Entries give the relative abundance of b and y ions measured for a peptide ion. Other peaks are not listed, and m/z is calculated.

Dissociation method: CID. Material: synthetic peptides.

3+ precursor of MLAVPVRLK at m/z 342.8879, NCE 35
- (767.460 1) b7
- (711.488 1) y6
- (612.419 16) y5
- (515.366 1) y4
- (512.290 1) b5
- (448.308 75) y8++
- (440.775 1) b8++
- (416.298 1) y3
- (415.237 1) b4
- (391.766 100) y7++
- (384.233 1) b7++
- (356.247 8) y6++
- (316.169 2) b3
- (306.713 50) y5++
- (260.197 1) y2
- (258.187 1) y4++
- (245.132 25) b2
- (208.653 1) y3++
- (147.113 1) y1

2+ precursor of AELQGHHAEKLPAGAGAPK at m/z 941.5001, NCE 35
- (1638.835 20) b17
- (1568.829 4) y16
- (1567.798 4) b16
- (1510.776 15) b15
- (1440.771 13) y15
- (1439.739 5) b14
- (1383.749 9) y14
- (1382.718 13) b13
- (1311.680 7) b12
- (1246.690 47) y13
- (1214.628 18) b11
- (1109.631 62) y12
- (1101.544 31) b10
- (1038.594 23) y11
- (973.449 45) b9
- (909.552 31) y10
- (868.447 4) b18++
- (844.406 28) b8
- (841.460 37) y17++
- (819.921 94) b17++
- (784.918 12) y16++
- (784.402 12) b16++
- (781.457 35) y9
- (773.369 42) b7
- (755.892 19) b15++
- (720.889 11) y15++
- (720.373 11) b14++
- (692.378 14) y14++
- (691.862 12) b13++
- (668.373 100) y8
- (656.344 1) b12++
- (636.310 21) b6
- (623.849 4) y13++
- (571.320 3) y7
- (551.275 1) b10++
- (519.801 1) y11++
- (500.283 9) y6
- (499.251 1) b5
- (487.228 1) b9++
- (455.279 1) y10++
- (443.261 9) y5
- (442.230 3) b4
- (372.224 7) y4
- (315.203 3) y3
- (314.171 3) b3

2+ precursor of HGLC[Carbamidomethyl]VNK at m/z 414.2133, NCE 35
- (690.360 100) y6
- (681.314 38) b6
- (633.339 31) y5
- (567.271 46) b5
- (520.255 21) y4
- (468.202 30) b4
- (360.224 16) y3
- (317.173 11) y5++
- (308.172 12) b3
- (261.156 19) y2
- (234.605 7) b4++
- (195.088 24) b2
- (147.113 17) y1

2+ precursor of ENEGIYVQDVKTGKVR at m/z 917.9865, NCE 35
- (1660.854 3) b15
- (1591.880 1) y14
- (1561.786 2) b14
- (1462.838 4) y13
- (1433.691 1) b13
- (1405.816 2) y12
- (1376.669 3) b12
- (1292.732 70) y11
- (1275.622 7) b11
- (1147.527 4) b10
- (1129.669 47) y10
- (1048.458 10) b9
- (1030.600 72) y9
- (933.431 1) b8
- (902.542 16) y8
- (853.465 26) y15++
- (805.373 6) b7
- (796.444 22) y14++
- (787.515 100) y7
- (781.396 1) b14++
- (731.922 48) y13++
- (717.349 1) b13++
- (706.304 4) b6
- (703.412 8) y12++
- (688.446 43) y6
- (646.870 30) y11++
- (638.314 3) b11++
- (565.338 4) y10++
- (560.352 24) y5
- (543.241 7) b5
- (459.304 10) y4
- (451.775 1) y8++
- (430.157 1) b4
- (402.282 2) y3
- (373.135 1) b3
- (274.187 1) y2

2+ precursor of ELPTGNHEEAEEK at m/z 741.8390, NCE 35
- (1353.628 1) y12
- (1336.565 2) b12
- (1240.544 10) y11
- (1207.523 5) b11
- (1143.491 2) y10
- (1078.480 2) b10
- (1042.444 6) y9
- (1007.443 3) b9
- (985.422 2) y8
- (878.400 2) b8
- (871.379 4) y7
- (749.358 1) b7
- (734.320 4) y6
- (677.318 11) y12++
- (620.776 100) y11++
- (612.299 18) b6
- (605.278 3) y5
- (604.265 2) b11++
- (572.249 2) y10++
- (521.725 1) y9++
- (504.225 1) b9++
- (498.256 1) b5
- (493.215 1) y8++
- (476.235 5) y4
- (441.234 1) b4
- (436.193 2) y7++
- (405.198 2) y3
- (375.182 1) b7++
- (340.187 1) b3
- (276.155 3) y2
- (243.134 1) b2

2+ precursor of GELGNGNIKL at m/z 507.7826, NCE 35
- (957.536 1) y9
- (883.463 32) b9
- (828.494 42) y8
- (755.368 67) b8
- (715.410 78) y7
- (658.388 18) y6
- (642.284 6) b7
- (544.345 18) y5
- (528.241 6) b6
- (487.324 5) y4
- (479.272 6) y9++
- (471.220 8) b5
- (442.235 32) b9++
- (414.751 100) y8++
- (373.281 7) y3
- (358.208 2) y7++
- (357.177 8) b4
- (300.155 19) b3
- (260.197 63) y2
- (187.071 19) b2

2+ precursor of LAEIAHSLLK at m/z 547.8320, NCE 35
- (981.573 8) y9
- (948.551 30) b9
- (910.536 48) y8
- (835.467 13) b8
- (781.493 53) y7
- (722.383 5) b7
- (668.409 100) y6
- (635.351 18) b6
- (597.372 44) y5
- (498.292 7) b5
- (491.290 52) y9++
- (474.779 1) b9++
- (460.313 27) y4
- (455.771 61) y8++
- (427.255 8) b4
- (418.237 1) b8++
- (391.250 7) y7++
- (373.281 4) y3
- (334.708 2) y6++
- (314.171 34) b3
- (299.190 1) y5++
- (260.197 5) y2
- (185.128 18) b2

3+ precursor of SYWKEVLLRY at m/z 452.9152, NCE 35
- (1019.556 1) b8
- (920.556 1) y7
- (906.472 1) b7
- (793.388 7) b6
- (792.461 1) y6
- (694.320 2) b5
- (663.419 1) y5
- (635.353 2) y9++
- (588.332 4) b9++
- (565.277 4) b4
- (564.350 13) y4
- (553.821 100) y8++
- (510.282 1) b8++
- (460.782 2) y7++
- (451.266 1) y3
- (437.182 2) b3
- (397.198 7) b6++
- (396.734 1) y6++
- (347.663 1) b5++
- (338.182 4) y2
- (332.213 1) y5++
- (283.142 6) b4++
- (282.679 6) y4++
- (251.103 10) b2
- (226.137 1) y3++
- (182.081 1) y1

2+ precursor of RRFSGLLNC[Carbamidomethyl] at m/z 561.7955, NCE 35
- (966.483 6) y8
- (944.542 5) b8
- (830.500 6) b7
- (810.381 11) y7
- (717.415 5) b6
- (663.313 4) y6
- (604.331 2) b5
- (576.281 3) y5
- (547.310 18) b4
- (519.260 12) y4
- (483.745 13) y8++
- (472.775 100) b8++
- (460.278 3) b3
- (415.753 42) b7++
- (406.175 8) y3
- (359.211 11) b6++
- (313.210 10) b2
- (302.669 7) b5++
- (293.091 27) y2
- (274.159 2) b4++
- (179.048 15) y1